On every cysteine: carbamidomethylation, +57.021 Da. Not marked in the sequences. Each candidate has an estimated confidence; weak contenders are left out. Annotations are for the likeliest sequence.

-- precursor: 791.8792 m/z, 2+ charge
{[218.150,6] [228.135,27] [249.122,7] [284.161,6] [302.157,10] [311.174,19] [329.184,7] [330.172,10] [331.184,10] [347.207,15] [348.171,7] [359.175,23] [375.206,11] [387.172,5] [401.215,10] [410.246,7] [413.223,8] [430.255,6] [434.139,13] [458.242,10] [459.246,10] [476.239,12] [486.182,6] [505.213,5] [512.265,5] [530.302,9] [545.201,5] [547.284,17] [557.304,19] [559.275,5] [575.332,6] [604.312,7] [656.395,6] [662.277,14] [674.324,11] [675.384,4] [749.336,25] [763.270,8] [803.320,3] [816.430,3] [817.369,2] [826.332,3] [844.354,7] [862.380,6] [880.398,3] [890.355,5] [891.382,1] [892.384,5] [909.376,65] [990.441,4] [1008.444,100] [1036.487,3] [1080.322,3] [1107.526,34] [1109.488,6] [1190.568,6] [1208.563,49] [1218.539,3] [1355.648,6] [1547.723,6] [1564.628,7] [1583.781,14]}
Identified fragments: y2 +AK = 218.150 | y4 +EE = 476.239 | y5 +A = 547.284 | y7 +SD = 749.336 | y8 +C = 909.376 | y9 +V = 1008.444 | y11 +TV = 1208.563 | y12 +F = 1355.648 | b3 +VGA = 228.135 | b4 +F = 375.206 | b6 +TV = 575.332 | b10 = 1036.487 | b11 +A = 1107.526 | y3-H2O = 329.184 | y3-NH3 = 330.172 | y9-H2O = 990.441 | y11-H2O = 1190.568 | b5-H2O = 458.242 | b6-H2O = 557.304 | b7-H2O = 656.395 | b8-H2O = 816.430 | b12-H2O = 1218.539 | int. VVC = 359.175 | int. CSDA = 434.139
Peptide candidates:
1) VGAFTVVCSDAEEAK - high, 99%
Formula: C67H107N17O25S; Theoretical neutral mass: 1581.7345 Da; Error: +5.9 ppm; Explained intensity: 63%; Residues whose order the peaks leave open: V1-A3, T5-V6, S9-D10, A14-K15

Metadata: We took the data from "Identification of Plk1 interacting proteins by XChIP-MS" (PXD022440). The sample originates from Xenopus laevis. Formaldehyde cross-linked nuclei, sonication, immunoprecipitation with anti-Plk1 or pre-immune serum on protein A Sepharose, short SDS-PAGE, in-gel trypsin digestion; nanoRSLC C18 75 cm, 180 min gradient, TripleTOF 4600, DDA top 20 CID. Sample conditions: material: chromatin immunoprecipitate from sperm nuclei replicated in egg extract; extract: formaldehyde cross-linked chromatin immunoprecipitation, in-gel tryptic digest. Enzyme: trypsin. The experiment used TripleTOF 4600 as its mass spectrometer.